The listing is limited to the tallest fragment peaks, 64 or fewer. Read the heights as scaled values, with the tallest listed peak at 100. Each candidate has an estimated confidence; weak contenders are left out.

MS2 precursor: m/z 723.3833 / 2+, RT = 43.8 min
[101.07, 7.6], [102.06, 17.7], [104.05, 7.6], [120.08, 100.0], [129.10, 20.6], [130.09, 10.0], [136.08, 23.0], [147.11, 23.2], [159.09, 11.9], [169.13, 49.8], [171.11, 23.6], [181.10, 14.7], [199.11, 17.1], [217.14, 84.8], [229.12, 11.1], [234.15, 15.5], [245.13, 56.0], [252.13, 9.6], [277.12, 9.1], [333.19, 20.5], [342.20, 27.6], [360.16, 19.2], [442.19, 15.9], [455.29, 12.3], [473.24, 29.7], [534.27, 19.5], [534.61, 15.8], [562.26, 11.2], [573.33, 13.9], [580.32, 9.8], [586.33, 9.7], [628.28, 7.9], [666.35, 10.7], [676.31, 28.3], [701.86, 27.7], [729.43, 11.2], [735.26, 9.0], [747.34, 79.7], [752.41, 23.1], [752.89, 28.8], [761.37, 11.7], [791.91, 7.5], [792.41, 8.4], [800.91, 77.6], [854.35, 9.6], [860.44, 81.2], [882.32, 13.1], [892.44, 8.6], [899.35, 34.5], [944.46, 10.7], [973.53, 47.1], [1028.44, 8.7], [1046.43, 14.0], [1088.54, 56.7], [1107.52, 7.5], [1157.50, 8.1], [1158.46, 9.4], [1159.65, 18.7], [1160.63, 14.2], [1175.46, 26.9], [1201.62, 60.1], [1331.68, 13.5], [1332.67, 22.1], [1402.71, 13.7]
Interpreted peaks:
- 217.14: a2
- 747.34: y6
- 1201.62: y10
- 1088.54: y9
- 245.13: b2
- 473.24: b4
- 676.31: y5
- 342.20: int(LDL)
- 147.11: y1
- 1332.67: y11
- 129.10: y1-18
- 333.19: y2
- 360.16: int(MLD)
- 455.29: int(LDLL)
- 159.09: imm(W)
- 562.26: y4
- 229.12: int(LD)
- 130.09: y1-17
- 586.33: b5
- 104.05: imm(M)
Leading candidate: LMLDLLANNDWK
Reliability: probable
PTMs: none
Chemical formula: C65H104N16O19S
Calculated monoisotopic mass: 1444.7384 Da
Mass error: +9.4 ppm
Protein: DUF2723 domain-containing protein (Celly_1849, F0RCH5)
Species: Cellulophaga lytica
Order not shown by the fragments: N9-D10

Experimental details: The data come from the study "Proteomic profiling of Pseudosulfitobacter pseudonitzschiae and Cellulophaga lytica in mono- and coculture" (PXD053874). The study's record names Cellulophaga lytica and Pseudosulfitobacter pseudonitzschiae. Cells harvested from RMAR agar plates, lysed in SDS/DTT buffer by sonication, digested using protein aggregation capture on microparticles; nano-LC (nLC1000) Orbitrap Exploris 480 data-dependent MS/MS, label-free quantification with MaxQuant. The sample: material: cells from agar colonies; medium: RMAR agar (1.2% agar). Enzyme used for proteolysis: trypsin. Data were collected with HCD fragmentation on Orbitrap Exploris 480.